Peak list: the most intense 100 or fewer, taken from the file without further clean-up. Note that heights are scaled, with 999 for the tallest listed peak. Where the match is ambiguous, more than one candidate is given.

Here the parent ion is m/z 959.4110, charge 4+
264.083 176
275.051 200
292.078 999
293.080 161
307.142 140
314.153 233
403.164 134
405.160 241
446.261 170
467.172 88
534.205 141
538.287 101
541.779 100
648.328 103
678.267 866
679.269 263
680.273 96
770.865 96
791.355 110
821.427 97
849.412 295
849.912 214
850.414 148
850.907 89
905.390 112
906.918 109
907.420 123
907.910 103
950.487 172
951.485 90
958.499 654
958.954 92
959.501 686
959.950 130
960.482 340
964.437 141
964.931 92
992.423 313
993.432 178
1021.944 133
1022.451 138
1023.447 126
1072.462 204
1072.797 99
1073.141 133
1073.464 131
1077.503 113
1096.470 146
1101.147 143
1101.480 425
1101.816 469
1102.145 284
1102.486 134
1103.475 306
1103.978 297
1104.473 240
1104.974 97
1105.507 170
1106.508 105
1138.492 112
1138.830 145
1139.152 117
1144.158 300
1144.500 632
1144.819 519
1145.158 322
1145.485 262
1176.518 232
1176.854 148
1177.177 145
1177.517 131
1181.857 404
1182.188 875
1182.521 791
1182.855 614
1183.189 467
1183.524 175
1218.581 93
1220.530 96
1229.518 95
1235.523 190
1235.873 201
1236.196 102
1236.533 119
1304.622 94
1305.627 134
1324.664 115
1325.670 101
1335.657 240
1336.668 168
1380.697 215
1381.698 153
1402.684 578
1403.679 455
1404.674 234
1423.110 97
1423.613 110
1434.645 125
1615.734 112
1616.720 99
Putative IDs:
  MC[+57.0215]LESLQEHC[+57.0215]NNLYDDDGTHPSLISNLPNC[+57.0215]C[+57.0215]K, probability 99%
Formula: C156H244N46O57S5
Error: -1.6 ppm
Backbone bonds with an ion: 18 of 31
From protein: Cell division cycle-associated protein 2 (CDCA2, Q69YH5)
Residues: 338-369
Neutral mass: 3833.615 Da
Order not shown by the fragments: M1-C2, S5-L13, G18-H20, P28-N29, C31-K32
Marked peaks: b2+ (292.078), y30+++ M+1 (1182.188), y5+ (678.267), y30+++ M+2 (1182.521), y29+++ M+1 (1144.500), y30+++ M+3 (1182.855), y12+ (1402.684), y28+++ M+2 (1101.816), y12+ M+1 (1403.679), y28+++ M+1 (1101.480), y30+++ (1181.857), y8+ (992.423), y19++ (1103.475), y29+++ (1144.158), y19++ M+1 (1103.978), y15++ (849.412), y28+++ M+3 (1102.145), y5+ M+1 (679.269), b3+ (405.160), y19++ M+2 (1104.473), y12+ M+2 (1404.674), y15++ M+1 (849.912), y8+ M+1 (993.432), a2+ (264.083), y9+ (1105.507), b2+ M+1 (293.080), y15++ M+2 (850.414), y28+++ (1101.147), y17++ (964.437), b4+ (534.205), y2+ (307.142), y18++ M+1 (1022.451), int C[+57.0215]LE (403.164), y11+ (1305.627), y18++ (1021.944), y16++ M+1 (907.420), y7+ (905.390), y6+ (791.355), y16++ (906.918), y9+ M+1 (1106.508), y19++ M+3 (1104.974), y5+ M+2 (680.273), y10+ (1218.581), y17++ M+1 (964.931), y3+ (467.172)

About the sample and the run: The sample was taken from Homo sapiens. Recorded for this sample: strain: K562; treatment: none (nuclear proteome); extract: nuclear extract, FASP digest; method: label-free, SAX fractionation; fraction: SAX pH 3. Enzyme used for proteolysis: trypsin. Fragmentation used: HCD.